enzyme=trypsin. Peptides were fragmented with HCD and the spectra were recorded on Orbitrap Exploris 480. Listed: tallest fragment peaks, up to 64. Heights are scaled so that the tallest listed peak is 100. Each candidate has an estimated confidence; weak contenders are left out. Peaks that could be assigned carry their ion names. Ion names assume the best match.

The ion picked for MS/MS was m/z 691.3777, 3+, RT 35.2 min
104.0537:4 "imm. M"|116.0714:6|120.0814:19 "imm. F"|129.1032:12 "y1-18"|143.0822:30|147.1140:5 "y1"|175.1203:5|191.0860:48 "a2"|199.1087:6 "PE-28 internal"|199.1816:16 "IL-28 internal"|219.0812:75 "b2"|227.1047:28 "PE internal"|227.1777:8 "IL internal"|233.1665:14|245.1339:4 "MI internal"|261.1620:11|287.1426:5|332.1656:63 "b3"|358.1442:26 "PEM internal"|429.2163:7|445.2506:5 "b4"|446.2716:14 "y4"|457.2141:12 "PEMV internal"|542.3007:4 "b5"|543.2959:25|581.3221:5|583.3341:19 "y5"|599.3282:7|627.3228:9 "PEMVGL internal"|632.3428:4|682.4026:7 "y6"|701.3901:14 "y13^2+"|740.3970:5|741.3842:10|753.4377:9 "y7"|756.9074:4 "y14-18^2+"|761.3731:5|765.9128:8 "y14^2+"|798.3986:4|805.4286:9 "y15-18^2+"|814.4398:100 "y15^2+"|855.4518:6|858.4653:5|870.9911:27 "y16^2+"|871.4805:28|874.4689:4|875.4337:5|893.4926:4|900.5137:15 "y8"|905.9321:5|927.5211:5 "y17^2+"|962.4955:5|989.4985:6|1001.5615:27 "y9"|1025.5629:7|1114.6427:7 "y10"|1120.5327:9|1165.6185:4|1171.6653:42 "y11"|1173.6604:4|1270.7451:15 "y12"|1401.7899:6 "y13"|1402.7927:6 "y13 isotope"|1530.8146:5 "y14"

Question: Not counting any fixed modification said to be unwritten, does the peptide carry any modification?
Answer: No, nothing to report.

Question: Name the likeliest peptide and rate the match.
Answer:
  SMILPEMVGLTFAVHNGKK [99%]
Probably co-isolated: FLMDLETDIAGR, 2+, precursor 690.85. Ions: 175.12 y1, 261.16 b2, 632.34 y6, 874.47 y8, 989.50 y9, 1120.53 y10